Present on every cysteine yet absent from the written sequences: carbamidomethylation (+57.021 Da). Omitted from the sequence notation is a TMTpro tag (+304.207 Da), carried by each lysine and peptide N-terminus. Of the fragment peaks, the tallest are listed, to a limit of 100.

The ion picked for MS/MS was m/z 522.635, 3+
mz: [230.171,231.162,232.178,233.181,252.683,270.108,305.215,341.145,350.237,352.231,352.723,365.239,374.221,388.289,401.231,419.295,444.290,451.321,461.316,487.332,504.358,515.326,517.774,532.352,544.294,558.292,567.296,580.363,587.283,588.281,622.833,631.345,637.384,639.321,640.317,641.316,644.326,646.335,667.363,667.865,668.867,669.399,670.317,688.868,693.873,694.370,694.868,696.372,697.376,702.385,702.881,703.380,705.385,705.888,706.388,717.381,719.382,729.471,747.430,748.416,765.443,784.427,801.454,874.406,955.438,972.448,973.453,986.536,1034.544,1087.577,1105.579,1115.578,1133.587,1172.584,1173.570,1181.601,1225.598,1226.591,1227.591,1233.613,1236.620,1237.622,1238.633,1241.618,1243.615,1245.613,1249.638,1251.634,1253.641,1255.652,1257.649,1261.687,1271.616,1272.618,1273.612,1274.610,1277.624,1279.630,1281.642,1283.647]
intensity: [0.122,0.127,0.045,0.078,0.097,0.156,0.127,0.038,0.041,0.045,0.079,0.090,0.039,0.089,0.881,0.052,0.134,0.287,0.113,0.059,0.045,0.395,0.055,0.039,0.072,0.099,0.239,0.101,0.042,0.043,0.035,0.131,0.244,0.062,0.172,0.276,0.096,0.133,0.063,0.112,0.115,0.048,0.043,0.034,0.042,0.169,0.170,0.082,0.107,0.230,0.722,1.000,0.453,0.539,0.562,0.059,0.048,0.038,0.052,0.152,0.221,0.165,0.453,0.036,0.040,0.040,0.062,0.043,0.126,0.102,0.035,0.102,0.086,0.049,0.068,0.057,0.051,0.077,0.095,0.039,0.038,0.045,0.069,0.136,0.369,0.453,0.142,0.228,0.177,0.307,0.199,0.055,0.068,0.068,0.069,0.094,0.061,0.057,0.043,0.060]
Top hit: RAPGDQGEK - 99%
Calculated monoisotopic mass: 1564.8818 Da
Matched intensity: 30%
Backbone bonds with an ion: 6 of 8
Protein match: Cell surface glycoprotein MUC18 (MCAM, P43121)
Residues: 632-640
Taxon: Homo sapiens
Measured neutral mass: 1564.883 Da
Assignments:
231.16 → b1++
270.11 → internal-PGD
305.22 → whole tag
341.15 → internal-APGD
374.22 → y4-H2O++
401.23 → b5++
451.32 → y1
461.32 → b1
504.36 → a2
515.33 → b2-NH3
517.77 → y7++
532.35 → b2
544.29 → y8-H2O++
558.29 → b8++
580.36 → y2
637.38 → y3
669.40 → b4-NH3
747.43 → y4-H2O
748.42 → y4-NH3
765.44 → y4
784.43 → b5-NH3
801.45 → b5
986.54 → b7
1034.54 → y7
1087.58 → y8-H2O
1105.58 → y8
1115.58 → b8

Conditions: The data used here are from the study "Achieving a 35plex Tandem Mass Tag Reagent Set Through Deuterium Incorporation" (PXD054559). Taxon: Homo sapiens. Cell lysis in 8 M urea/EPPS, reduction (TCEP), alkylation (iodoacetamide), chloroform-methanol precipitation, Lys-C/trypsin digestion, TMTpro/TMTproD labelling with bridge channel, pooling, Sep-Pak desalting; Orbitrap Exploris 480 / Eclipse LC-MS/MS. Sample details: material: cells. Proteins were proteolysed with trypsin. How were the ions fragmented? By HCD.